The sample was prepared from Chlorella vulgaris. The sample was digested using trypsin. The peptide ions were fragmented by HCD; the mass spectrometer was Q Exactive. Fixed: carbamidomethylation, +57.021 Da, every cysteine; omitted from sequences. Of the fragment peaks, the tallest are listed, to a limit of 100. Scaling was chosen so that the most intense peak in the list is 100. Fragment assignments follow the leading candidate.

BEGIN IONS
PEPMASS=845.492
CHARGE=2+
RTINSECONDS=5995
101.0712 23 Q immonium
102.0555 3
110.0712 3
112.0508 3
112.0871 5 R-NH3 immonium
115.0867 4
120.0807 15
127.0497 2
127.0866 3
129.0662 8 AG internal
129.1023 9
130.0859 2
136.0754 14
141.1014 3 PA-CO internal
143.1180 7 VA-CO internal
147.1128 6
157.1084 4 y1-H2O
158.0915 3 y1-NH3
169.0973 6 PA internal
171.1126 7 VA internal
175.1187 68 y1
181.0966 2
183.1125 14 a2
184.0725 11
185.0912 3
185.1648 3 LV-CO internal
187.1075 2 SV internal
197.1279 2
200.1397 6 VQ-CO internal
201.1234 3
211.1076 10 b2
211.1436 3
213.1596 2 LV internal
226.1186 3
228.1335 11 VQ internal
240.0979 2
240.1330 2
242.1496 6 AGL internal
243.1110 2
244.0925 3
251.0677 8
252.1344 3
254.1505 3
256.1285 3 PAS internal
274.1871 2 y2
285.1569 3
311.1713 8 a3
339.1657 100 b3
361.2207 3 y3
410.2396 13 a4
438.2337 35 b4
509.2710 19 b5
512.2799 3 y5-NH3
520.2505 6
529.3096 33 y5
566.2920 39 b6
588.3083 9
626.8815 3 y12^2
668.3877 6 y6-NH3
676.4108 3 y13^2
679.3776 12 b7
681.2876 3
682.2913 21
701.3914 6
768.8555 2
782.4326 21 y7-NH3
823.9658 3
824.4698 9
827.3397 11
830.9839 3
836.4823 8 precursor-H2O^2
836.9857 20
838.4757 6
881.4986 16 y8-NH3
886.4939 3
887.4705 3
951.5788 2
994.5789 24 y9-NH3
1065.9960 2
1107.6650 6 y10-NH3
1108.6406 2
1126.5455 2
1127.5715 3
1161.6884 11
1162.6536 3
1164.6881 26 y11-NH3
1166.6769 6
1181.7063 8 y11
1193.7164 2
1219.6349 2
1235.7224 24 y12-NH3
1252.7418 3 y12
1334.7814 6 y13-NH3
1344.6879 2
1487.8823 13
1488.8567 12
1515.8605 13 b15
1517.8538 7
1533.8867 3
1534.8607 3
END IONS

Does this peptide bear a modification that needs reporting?
Affirmative: cyclisation to pyroglutamate on the N-terminus.

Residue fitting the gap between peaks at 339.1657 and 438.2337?
Measured gap 99.0680 versus residue mass 99.0684: a match to valine (V).

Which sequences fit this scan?
(-17.03)-QVQVAGLLVNRPASVR
Confidence: high

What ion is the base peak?
m/z 339.1657 is assigned as b3, that is, the first 3 residues (QVQ), charge 1+.

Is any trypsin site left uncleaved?
There are none.